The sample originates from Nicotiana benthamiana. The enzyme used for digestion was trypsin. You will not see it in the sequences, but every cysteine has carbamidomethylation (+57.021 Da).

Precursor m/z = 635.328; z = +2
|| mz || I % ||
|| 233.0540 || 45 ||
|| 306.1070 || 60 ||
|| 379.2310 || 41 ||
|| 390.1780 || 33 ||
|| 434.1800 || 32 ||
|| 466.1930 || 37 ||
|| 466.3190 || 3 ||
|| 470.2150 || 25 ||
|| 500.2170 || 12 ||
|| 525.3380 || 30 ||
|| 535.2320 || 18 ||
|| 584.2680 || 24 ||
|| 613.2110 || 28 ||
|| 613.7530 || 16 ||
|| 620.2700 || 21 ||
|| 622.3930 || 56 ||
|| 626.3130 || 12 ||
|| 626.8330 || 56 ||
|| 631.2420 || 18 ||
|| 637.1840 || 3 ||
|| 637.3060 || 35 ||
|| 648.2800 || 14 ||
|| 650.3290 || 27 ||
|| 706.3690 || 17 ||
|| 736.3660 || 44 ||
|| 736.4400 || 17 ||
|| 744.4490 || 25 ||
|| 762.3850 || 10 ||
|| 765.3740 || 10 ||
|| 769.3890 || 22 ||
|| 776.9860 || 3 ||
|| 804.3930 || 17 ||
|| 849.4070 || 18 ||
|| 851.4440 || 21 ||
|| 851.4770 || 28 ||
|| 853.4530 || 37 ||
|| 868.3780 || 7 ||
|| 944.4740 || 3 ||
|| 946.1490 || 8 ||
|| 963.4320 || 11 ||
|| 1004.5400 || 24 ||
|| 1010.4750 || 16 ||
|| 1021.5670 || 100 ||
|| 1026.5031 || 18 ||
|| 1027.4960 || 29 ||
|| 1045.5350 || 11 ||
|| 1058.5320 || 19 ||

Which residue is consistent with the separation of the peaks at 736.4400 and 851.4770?
Gap 115.0370: aspartate (D), residue mass 115.0269.

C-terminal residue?
Lysine, written K.

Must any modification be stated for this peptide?
Yes, it bears oxidation on M2.

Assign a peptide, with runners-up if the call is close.
1. TM[Oxidation]GLDNPPAIPK	firm

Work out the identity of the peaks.
ion	m/z
b3	306.1070
y5	525.3380
b6-CH4SO	584.2680
y6	622.3930
prec-H2O++	626.3130
b6-NH3	631.2420
y7	736.4400
b9-CH4SO	849.4070
y8	851.4770
y10-NH3	1004.5400
y10	1021.5670
b10	1026.5031

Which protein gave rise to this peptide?
ATP-dependent RNA helicase (LOC104209998, A0A1U7V4C9, Nicotiana sylvestris), residues 845 to 856; the same sequence is also encoded elsewhere (other genes: 1).